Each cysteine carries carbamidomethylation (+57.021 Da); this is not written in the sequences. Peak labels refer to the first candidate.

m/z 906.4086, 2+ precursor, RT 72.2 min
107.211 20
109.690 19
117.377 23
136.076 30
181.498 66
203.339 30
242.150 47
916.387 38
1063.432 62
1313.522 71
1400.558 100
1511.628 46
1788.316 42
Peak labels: {"Y immonium": 136.08, "internal-IQ": 242.15, "y8": 1063.43, "y10": 1313.52, "y11": 1400.56}
Peptide candidates:
1. LGIQSSYFCSQSCFK (prob. 60%)
Measured neutral mass: 1810.803 Da

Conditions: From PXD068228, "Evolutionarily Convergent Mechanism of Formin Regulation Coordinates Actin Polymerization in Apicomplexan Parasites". Organism of origin: Toxoplasma gondii ME49. Recorded for this sample: strain: ME49; extract: in-gel tryptic digest. Enzymatic digestion was performed using trypsin. Spectra were acquired on Orbitrap Eclipse.